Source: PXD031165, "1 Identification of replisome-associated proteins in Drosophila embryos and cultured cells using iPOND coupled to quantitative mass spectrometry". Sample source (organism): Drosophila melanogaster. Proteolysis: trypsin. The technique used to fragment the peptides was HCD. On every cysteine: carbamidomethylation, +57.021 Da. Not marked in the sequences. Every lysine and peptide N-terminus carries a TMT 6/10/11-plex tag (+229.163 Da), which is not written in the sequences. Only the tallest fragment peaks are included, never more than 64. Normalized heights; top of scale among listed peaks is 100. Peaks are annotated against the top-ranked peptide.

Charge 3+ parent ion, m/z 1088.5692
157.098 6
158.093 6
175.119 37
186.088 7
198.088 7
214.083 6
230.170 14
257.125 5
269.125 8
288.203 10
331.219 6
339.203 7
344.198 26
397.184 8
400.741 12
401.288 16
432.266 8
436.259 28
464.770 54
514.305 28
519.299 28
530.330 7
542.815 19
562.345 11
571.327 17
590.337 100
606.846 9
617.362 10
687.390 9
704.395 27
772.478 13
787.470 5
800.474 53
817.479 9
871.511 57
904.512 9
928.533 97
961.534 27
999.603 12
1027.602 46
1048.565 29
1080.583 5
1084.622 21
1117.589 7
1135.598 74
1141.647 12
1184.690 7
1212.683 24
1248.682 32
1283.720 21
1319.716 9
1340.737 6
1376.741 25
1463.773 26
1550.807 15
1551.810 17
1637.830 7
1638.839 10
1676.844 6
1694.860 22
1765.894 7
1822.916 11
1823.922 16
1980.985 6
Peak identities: {"y1+ +R": 175.119, "y2+ +L": 288.203, "y3+ +L": 401.288, "y4+ +E": 530.330, "y5+ +S": 617.362, "y6+ +S": 704.395, "y7+ +I": 817.479, "y8+ +S": 904.512, "y9+ +G": 961.534, "y10+ +S": 1048.565, "y11+ +S": 1135.598, "y12+ +I": 1248.682, "y13+ +A": 1319.716, "y14+ +G": 1376.741, "y15+ +S": 1463.773, "y16+ +S": 1550.807, "y17+ +S": 1637.830, "y18+ +G": 1694.860, "y19+ +A": 1765.894, "y20+ +G": 1822.916, "y22+ +GT": 1980.985, "b1+ +T": 331.219, "b2+ +T": 432.266, "b3+ +S": 519.299, "b4+ +A": 590.337, "b5+ +P": 687.390, "b6+ +L": 800.474, "b7+ +A": 871.511, "b8+ +G": 928.533, "b9+ +V": 1027.602, "b10+ +G": 1084.622, "b11+ +G": 1141.647, "b12+ +A": 1212.683, "b13+ +A": 1283.720, "b14+ +G": 1340.737, "y1-NH3+": 158.093, "y11-H2O+": 1117.589, "y18-H2O+": 1676.844, "a4+": 562.345, "a6+": 772.478, "a9+": 999.603, "a12+": 1184.690, "int(GV)": 157.098, "int(GGA)": 186.088, "int(GGAA)": 257.125, "int(PLAG)": 339.203, "intact tag": 230.170, "y16+ isotope": 1551.810, "y17+ isotope": 1638.839, "y20+ isotope": 1823.922}
Peptide: TTSAPLAGVGGAAGTGAGSSSGAISSGSISSELLR, 99%
Chemical formula: C132[13C]4H232N39[15N]O52 | Calculated mass: 3262.6844 Da | Precursor mass error: +0.4 ppm | Matched intensity: 82% | Bonds covered: 34 of 34 | From protein: GH08043p (Dmel\CG3223, Q9VHX2) | Residues: 276-310 | Species: Drosophila melanogaster | Measured neutral mass: 3262.686 Da | Residues the ladder does not order: none